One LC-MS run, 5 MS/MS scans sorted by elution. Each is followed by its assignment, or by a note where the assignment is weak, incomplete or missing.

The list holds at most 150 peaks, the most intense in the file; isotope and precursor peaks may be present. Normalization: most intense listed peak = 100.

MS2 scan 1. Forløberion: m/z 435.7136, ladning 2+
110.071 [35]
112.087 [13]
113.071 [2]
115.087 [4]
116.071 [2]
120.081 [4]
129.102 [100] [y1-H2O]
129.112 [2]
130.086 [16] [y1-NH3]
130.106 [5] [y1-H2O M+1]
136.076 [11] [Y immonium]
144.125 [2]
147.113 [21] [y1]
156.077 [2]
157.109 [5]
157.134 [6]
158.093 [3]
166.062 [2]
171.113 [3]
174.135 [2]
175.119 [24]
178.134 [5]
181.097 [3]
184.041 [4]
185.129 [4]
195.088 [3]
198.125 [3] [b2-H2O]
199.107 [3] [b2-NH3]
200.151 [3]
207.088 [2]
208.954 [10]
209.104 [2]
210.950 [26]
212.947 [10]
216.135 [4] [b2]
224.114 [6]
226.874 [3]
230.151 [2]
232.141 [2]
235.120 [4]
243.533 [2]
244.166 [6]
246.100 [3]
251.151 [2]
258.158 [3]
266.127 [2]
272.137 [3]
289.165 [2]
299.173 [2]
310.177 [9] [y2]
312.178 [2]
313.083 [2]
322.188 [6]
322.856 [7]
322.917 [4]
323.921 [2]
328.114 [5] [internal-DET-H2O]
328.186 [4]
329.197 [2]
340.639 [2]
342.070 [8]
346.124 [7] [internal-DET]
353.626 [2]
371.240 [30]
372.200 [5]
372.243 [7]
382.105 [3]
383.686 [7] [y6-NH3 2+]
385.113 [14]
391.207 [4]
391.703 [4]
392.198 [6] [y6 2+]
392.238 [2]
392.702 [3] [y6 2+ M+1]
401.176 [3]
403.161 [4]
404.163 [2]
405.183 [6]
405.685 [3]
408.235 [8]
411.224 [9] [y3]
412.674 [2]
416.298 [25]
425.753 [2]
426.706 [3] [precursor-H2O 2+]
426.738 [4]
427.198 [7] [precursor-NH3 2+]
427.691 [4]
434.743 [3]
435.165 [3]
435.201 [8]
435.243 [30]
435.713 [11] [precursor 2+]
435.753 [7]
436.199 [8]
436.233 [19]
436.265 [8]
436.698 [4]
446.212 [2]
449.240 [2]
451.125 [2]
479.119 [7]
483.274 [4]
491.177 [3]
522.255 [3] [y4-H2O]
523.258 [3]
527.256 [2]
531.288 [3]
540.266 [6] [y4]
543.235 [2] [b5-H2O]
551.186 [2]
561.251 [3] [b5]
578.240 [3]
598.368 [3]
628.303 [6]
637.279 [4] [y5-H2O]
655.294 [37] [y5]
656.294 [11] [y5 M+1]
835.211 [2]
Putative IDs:
#1 SKDETYK (confidence 0.95)
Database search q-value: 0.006 | Neutral mass: 869.413 Da | Order not fixed by the main ion series: none

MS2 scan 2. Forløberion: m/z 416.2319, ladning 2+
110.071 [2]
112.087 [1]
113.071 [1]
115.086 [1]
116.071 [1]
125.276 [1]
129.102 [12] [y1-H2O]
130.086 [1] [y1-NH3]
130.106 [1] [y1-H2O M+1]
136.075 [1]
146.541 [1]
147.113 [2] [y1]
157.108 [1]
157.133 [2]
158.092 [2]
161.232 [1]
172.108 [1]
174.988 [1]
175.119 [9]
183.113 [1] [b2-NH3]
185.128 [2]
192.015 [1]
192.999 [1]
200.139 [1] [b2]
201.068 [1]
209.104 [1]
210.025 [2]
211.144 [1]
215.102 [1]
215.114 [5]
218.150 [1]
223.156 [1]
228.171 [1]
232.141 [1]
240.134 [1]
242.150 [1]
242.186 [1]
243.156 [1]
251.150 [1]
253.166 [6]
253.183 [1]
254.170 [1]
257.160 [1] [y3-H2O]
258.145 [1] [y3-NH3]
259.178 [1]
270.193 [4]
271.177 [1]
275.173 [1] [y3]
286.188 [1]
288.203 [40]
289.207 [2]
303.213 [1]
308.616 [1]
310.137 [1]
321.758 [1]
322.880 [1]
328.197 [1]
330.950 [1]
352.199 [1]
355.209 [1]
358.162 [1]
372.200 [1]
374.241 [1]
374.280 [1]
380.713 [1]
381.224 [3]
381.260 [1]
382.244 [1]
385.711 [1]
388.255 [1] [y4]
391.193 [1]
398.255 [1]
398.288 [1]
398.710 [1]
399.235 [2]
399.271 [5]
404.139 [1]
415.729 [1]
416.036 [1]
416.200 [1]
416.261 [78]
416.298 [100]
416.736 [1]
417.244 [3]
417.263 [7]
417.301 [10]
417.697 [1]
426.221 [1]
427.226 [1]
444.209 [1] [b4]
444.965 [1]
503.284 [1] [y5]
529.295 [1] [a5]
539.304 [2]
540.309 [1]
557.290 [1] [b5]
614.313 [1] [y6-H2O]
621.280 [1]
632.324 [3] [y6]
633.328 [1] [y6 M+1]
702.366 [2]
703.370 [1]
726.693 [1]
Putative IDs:
#1 KAEDIAGK (confidence 0.80)
Neutral mass: 830.449 Da

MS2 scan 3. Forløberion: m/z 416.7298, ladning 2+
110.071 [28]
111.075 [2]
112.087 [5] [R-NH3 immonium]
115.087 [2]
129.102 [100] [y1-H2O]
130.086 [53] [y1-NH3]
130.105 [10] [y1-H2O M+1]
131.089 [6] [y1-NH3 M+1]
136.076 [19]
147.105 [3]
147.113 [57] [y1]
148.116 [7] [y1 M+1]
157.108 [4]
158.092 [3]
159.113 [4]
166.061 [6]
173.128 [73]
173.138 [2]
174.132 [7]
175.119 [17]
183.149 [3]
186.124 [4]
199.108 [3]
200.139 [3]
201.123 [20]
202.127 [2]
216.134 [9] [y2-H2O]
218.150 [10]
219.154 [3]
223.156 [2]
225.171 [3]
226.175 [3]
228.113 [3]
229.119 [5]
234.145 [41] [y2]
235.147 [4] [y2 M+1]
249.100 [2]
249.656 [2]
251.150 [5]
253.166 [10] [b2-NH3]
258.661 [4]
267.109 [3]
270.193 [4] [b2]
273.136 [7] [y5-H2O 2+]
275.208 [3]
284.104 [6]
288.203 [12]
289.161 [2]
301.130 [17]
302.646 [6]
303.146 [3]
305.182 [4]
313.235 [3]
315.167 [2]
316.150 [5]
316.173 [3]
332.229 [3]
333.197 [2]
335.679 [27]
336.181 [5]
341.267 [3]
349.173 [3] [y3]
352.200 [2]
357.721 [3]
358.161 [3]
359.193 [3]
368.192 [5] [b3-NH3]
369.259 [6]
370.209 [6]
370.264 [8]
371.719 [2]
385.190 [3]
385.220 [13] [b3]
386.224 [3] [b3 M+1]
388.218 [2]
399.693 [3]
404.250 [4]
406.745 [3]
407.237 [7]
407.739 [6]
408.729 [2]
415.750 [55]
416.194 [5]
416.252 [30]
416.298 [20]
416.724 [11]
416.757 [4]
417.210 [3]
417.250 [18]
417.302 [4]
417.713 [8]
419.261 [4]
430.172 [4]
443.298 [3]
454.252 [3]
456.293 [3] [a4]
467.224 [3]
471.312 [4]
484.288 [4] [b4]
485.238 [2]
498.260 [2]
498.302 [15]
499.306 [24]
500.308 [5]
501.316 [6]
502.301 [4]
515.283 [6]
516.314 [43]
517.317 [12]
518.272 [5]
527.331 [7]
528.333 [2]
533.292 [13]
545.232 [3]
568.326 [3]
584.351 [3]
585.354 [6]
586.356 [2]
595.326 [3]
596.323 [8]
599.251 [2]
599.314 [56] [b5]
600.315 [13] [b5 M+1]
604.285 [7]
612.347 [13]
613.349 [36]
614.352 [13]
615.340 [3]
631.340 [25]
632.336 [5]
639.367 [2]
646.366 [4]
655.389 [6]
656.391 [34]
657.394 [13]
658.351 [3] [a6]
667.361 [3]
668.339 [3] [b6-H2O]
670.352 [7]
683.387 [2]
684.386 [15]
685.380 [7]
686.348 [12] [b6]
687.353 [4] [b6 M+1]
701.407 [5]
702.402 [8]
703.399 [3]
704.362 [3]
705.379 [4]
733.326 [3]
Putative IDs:
#1 LRDVDSK (confidence 0.60)
Neutral mass: 831.445 Da
Another precursor seems to contribute: RIVENAK, 2+, precursor 415.25. Ions: 218.150 (y2), 369.259 (b3), 498.302 (b4), 612.347 (b5), 683.387 (b6)

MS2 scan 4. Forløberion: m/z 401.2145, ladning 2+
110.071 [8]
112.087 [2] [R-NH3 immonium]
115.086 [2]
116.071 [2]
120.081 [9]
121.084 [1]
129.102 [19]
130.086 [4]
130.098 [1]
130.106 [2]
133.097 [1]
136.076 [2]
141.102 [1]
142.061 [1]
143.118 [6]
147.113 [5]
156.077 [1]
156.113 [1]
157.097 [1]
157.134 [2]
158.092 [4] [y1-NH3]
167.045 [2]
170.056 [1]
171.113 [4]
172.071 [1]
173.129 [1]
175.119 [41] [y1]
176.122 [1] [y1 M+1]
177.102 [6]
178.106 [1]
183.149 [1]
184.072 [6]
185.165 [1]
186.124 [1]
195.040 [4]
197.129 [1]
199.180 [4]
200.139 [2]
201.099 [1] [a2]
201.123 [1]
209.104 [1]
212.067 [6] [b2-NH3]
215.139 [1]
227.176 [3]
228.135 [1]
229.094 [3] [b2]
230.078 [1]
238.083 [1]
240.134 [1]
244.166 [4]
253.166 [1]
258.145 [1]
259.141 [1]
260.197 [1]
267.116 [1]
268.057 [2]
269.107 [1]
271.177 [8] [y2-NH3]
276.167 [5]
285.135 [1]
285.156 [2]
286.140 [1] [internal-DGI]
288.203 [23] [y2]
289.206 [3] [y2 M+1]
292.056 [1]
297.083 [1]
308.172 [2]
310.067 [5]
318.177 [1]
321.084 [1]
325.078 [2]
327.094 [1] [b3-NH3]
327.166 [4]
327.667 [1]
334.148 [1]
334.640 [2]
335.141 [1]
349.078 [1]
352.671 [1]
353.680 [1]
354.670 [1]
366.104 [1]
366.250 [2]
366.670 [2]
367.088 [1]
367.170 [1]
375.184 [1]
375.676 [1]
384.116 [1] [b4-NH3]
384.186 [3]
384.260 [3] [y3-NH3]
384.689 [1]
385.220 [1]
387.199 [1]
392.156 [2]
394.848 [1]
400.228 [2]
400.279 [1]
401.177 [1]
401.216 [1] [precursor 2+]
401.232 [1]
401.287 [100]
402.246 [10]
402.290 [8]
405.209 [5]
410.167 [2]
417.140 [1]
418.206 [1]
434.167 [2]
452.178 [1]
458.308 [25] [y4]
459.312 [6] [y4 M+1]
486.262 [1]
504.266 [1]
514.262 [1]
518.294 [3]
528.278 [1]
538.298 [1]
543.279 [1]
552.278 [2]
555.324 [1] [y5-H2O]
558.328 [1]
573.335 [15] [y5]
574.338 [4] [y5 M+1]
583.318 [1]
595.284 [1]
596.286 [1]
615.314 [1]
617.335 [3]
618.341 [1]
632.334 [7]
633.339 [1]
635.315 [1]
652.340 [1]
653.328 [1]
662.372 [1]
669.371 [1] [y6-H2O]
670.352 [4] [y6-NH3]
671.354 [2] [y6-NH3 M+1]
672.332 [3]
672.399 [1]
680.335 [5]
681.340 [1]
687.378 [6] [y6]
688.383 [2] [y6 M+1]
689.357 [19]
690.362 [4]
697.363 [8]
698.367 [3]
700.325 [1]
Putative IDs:
#1 NNDGIIR (confidence 0.75)
Neutral mass: 800.414 Da

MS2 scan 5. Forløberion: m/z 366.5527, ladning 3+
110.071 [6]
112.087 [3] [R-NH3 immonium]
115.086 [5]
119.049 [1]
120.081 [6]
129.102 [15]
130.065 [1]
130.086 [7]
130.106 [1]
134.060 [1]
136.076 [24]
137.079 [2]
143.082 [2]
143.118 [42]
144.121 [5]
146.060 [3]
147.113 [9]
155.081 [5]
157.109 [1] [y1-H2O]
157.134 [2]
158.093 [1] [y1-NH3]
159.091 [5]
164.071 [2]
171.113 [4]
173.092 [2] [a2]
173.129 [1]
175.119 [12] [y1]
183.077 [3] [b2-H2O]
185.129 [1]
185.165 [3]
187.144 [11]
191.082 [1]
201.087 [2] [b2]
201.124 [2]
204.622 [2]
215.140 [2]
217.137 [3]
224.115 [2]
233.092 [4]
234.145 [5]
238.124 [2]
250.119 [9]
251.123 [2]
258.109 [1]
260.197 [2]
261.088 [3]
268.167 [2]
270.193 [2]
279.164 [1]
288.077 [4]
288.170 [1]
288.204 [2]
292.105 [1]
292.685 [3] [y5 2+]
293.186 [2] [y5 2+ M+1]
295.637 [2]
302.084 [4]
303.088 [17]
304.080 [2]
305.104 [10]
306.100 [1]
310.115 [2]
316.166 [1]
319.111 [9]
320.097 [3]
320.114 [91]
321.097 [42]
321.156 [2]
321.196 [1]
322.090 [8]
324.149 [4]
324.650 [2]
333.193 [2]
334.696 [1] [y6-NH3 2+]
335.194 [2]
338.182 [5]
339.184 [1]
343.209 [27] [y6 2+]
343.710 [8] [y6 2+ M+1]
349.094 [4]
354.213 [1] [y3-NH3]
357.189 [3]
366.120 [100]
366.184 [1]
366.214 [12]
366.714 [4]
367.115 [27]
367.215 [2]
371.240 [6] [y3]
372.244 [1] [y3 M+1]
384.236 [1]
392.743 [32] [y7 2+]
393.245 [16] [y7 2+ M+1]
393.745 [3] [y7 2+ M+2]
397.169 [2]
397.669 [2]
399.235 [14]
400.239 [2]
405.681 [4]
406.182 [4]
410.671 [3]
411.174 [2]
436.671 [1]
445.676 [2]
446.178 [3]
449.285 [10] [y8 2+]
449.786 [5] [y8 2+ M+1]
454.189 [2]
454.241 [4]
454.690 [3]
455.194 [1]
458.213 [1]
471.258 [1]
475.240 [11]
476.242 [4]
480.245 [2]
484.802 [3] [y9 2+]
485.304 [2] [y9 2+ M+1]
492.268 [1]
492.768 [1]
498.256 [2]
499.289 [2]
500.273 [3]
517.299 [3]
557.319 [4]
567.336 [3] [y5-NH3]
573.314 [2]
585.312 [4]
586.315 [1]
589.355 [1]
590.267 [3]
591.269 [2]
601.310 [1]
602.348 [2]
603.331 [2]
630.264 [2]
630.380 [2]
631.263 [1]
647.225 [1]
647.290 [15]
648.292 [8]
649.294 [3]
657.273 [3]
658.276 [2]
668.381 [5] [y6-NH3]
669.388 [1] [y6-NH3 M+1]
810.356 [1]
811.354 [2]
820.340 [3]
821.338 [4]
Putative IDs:
#1 EAIVTGRPVR (confidence 0.98)
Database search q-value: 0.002 | Neutral mass: 1096.636 Da | Order not fixed by the main ion series: G6-R7, P8-V9

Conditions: Peptides were generated by digestion with trypsin. Mass spectrometer: Orbitrap Exploris 480. Fragmentation method: HCD.